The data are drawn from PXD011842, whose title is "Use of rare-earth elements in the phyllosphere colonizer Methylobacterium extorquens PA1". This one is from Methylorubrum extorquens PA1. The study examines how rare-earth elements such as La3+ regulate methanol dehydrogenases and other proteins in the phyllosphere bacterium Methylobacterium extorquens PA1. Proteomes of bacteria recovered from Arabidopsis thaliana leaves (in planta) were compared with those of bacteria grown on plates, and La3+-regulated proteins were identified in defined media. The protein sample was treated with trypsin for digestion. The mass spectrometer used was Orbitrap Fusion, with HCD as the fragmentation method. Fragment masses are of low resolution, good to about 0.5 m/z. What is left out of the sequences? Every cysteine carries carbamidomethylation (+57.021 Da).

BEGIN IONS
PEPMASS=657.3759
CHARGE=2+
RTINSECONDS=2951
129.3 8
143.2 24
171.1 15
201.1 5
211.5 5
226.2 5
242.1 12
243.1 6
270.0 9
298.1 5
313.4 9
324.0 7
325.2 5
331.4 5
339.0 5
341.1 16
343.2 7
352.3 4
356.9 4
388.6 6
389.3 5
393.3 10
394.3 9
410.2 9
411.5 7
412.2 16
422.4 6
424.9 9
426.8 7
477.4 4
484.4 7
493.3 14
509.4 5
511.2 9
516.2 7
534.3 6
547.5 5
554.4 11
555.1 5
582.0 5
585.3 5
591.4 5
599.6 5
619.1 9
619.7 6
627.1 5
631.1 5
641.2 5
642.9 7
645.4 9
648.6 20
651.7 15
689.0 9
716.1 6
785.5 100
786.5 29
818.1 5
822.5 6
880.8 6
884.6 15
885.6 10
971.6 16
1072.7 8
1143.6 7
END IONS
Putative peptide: AVATSVPIETAVR (0.90)
Modifications: none
Formula: C57H100N16O19
Calculated mass: 1312.7351 Da
Backbone bonds with an ion: 5 of 12
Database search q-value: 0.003
Protein match: Quinoprotein relay system zinc metallohydrolase 2 (KEC54_10085, A0AAX3WJV3)
Measured neutral mass: 1312.737 Da
Order taken from the database: A1-V2, P7-R13
Fragment matches:
785.5,y7
786.5,y7 isotope
143.2,a2
648.6,precursor-H2O²⁺
412.2,b5-H2O
971.6,y9
171.1,b2
884.6,y8
242.1,b3
885.6,y8 isotope
393.3,y7²⁺
511.2,b6-H2O
1072.7,y10
343.2,b4
1143.6,y11